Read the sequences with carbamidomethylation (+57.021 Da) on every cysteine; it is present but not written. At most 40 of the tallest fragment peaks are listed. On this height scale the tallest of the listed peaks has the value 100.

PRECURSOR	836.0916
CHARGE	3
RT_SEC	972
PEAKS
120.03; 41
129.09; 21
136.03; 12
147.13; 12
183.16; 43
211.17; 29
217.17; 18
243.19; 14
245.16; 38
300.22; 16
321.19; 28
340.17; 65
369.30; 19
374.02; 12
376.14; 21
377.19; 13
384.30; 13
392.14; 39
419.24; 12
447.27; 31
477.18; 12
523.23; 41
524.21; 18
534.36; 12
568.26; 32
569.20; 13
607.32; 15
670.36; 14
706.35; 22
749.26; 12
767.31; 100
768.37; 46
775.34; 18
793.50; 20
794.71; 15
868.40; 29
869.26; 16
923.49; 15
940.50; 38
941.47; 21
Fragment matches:
147.13	y(1)+
321.19	y(3)+
392.14	y(4)+
523.23	y(5)+
670.36	y(6)+
767.31	y(7)+
384.30	y(7)++
868.40	y(8)+
607.32	b(5)+
706.35	b(6)+
793.50	b(7)+
940.50	b(8)+
129.09	y(1)-H2O+
217.17	y(2)-NH3+
749.26	y(7)-H2O+
923.49	b(8)-NH3+
120.03	imm. F
136.03	imm. Y
524.21	y(5)+ iso1
768.37	y(7)+ iso1
869.26	y(8)+ iso1
941.47	b(8)+ iso1
First choice: KITTYVSFPLELDMTPFMASSK - confident
Modifications: none
Elemental formula: C115H180N24O34S2
Monoisotopic mass: 2505.2535 Da
Error: -0.2 ppm
Intensity explained: 59%
Backbone bonds with an ion: 11 of 21
Neutral mass: 2505.253 Da
Order not shown by the fragments: K1-Y5, P9-M14

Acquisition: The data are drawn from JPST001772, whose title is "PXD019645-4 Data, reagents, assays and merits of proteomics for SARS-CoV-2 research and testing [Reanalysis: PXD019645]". Protease for the digest: trypsin. Instrument | Orbitrap Fusion Lumos. Fragment tolerance: 0.5 m/z.